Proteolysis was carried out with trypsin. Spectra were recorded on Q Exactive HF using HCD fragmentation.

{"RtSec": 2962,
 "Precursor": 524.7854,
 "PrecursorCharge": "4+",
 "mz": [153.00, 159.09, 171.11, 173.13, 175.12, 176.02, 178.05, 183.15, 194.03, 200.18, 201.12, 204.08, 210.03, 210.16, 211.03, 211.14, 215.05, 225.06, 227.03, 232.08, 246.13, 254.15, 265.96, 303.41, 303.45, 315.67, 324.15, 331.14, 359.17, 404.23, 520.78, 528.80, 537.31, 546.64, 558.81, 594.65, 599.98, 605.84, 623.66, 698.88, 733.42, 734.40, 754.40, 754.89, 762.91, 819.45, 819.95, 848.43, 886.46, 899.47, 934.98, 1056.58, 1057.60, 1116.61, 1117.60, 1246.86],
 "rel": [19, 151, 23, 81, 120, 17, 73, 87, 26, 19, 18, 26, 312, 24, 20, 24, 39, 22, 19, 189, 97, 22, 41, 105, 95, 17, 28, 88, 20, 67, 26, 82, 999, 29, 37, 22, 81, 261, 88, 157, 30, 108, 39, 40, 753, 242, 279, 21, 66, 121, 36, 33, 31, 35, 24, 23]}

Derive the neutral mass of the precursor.
Result 2095.112 Da; calc: (m/z − 1.00728) × 4.

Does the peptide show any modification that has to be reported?
Yes, report carbamidomethylation on C4.

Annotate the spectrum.
imm. W at 159.09 | VA internal at 171.11 | TV-CO internal at 173.13 | y1 at 175.12 | a2 at 200.18 | TV internal at 201.12 | AC(+57.02)-CO internal at 204.08 | b2-H2O at 210.16 | b2-NH3 at 211.14 | AC(+57.02) internal at 232.08 | WH internal at 324.15 | VAC(+57.02) internal at 331.14 | y11^3+ at 404.23 | y10-NH3^2+ at 528.80 | y10^2+ at 537.31 | y15^3+ at 546.64 | y16^3+ at 599.98 | y11^2+ at 605.84 | y17^3+ at 623.66 | y12^2+ at 698.88 | y7 at 733.42 | y13^2+ at 734.40 | y14-NH3^2+ at 754.40 | y14^2+ at 762.91 | y15^2+ at 819.45 | y15^2+ 13C at 819.95 | b8 at 886.46 | y16^2+ at 899.47 | y17^2+ at 934.98 | y10-NH3 at 1056.58

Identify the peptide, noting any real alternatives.
1. KVAC(+57.02)IGAWHPSRVSTTVAR, probability 99%

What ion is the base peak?
The ion y10^2+ accounts for m/z 537.31: the last 10 residues (PSRVSTTVAR), charge 2+.

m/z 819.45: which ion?
The peak at m/z 819.45 is y15^2+: the last 15 residues (IGAWHPSRVSTTVAR), charge 2+.